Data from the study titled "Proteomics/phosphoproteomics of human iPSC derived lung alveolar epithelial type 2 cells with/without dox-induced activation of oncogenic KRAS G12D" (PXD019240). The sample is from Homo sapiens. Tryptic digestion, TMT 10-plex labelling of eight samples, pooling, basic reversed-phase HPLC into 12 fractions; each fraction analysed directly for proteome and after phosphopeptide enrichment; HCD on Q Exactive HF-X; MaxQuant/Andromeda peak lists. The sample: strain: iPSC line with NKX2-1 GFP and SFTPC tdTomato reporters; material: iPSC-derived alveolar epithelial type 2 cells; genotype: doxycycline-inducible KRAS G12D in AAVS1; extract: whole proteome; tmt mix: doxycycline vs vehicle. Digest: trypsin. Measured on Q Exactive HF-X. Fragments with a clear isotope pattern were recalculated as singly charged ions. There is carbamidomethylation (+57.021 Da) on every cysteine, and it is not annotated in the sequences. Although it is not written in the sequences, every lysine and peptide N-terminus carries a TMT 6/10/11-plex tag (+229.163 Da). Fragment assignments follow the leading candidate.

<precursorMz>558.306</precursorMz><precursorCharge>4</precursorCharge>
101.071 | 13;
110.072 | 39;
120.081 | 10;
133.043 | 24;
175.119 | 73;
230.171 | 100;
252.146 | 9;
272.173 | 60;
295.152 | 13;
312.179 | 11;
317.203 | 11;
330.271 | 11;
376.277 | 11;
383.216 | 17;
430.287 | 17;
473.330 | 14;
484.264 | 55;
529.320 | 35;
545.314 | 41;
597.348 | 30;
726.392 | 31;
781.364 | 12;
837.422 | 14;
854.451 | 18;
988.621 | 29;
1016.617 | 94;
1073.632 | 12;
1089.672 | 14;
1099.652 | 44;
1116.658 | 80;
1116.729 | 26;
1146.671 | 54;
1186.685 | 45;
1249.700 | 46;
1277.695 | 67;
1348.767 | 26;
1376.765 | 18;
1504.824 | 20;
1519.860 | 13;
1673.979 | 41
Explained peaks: imm Q 101.071; imm H 110.072; imm C(cam) 133.043; y1 175.119; cleaved tag 230.171; y2-NH3 295.152; y2 312.179; b1 317.203; y3 383.216; b2 430.287; y4 484.264; b3 545.314; y5 597.348; y6 726.392; y7-NH3 837.422; y7 854.451; a5 988.621; b5 1016.617; b6-H2O 1099.652; a7 1249.700; b7 1277.695; a8 1348.767; b8 1376.765; b9 1504.824
Peptide call: SLDNKTCVQEITAHR
ID confidence: high
PTMs: only the fixed ones | Elemental formula: C88[13C]8H162N26[15N]2O30S | Matched intensity: 66% | Cleavages seen: 12 of 14 | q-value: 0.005 | Protein's organism: Homo sapiens | Termini: one end was not made by the enzyme | Residues the ladder does not order: N4-K5, T6-C7